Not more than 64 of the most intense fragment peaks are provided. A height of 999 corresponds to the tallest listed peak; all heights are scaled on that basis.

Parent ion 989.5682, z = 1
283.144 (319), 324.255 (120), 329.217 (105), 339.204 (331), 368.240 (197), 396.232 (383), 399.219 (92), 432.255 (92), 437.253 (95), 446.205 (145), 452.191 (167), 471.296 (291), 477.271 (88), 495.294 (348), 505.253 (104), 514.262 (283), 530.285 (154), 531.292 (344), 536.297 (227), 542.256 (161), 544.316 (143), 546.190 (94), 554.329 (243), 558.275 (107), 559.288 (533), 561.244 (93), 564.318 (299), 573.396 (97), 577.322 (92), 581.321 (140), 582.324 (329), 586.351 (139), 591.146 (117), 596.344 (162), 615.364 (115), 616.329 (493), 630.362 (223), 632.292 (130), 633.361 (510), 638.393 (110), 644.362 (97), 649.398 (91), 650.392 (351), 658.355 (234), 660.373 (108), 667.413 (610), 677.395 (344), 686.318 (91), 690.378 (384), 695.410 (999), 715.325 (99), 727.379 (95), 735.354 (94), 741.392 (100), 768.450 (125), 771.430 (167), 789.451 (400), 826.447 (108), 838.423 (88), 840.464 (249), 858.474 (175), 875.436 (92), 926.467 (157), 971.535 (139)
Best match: SLVGPQIYL (secure, 99%)
PTMs: none; Elemental formula: C47H76N10O13; Calculated monoisotopic mass: 988.5593 Da; Precursor mass error: +1.6 ppm; Explained intensity: 42%; Backbone bonds with an ion: 6 of 8; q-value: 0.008; Protein: C-myc promoter-binding protein (DENND4A, Q7Z401); Position in protein: 81-89; Protein's organism: Homo sapiens; Precursor neutral mass: 988.561 Da
Marked peaks:
- 633.361: y(5)
- 690.378: y(6)
- 789.451: y(7)
- 582.324: b(6)
- 695.410: b(7)
- 858.474: b(8)
- 616.329: y(5)-NH3
- 339.204: b(4)-H2O
- 564.318: b(6)-H2O
- 677.395: b(7)-H2O
- 840.464: b(8)-H2O
- 554.329: a(6)
- 667.413: a(7)
- 283.144: GPQ internal

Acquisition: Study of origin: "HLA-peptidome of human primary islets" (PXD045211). The sample derives from Homo sapiens. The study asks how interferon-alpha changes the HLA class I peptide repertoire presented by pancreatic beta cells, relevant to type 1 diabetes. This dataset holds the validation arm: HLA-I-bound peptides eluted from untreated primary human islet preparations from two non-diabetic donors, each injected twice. Conditions of this sample: material: pancreatic islets; clinical group: non-diabetic donor; treatment: none (untreated); extract: HLA class I-bound peptides (W6/32 immunoprecipitation). Note that the peptides were measured with no protease digestion. Recorded on timsTOF SCP.